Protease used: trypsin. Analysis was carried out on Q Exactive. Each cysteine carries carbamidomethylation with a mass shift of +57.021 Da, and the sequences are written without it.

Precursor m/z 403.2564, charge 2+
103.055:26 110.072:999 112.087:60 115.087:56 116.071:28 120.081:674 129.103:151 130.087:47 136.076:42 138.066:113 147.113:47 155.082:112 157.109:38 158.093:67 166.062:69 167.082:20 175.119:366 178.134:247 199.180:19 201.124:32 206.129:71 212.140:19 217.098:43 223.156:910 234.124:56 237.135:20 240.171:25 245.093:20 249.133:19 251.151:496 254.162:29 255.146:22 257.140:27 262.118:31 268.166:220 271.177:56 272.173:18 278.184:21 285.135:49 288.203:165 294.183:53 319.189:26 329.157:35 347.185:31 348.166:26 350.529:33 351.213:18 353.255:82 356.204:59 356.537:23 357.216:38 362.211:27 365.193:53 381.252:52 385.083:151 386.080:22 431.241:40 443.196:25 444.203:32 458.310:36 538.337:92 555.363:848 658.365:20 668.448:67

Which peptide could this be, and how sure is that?
HLPGLIR [secure]

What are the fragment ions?
175.119: y1 | 288.203: y2 | 458.310: y4 | 555.363: y5 | 278.184: y5 2+ | 668.448: y6 | 251.151: b2 | 157.109: y1-H2O | 158.093: y1-NH3 | 271.177: y2-NH3 | 538.337: y5-NH3 | 223.156: a2 | 155.082: int(PG) | 268.166: int(LPG) | 381.252: int(LPGL) | 110.072: imm(H) | 112.087: imm(R-NH3)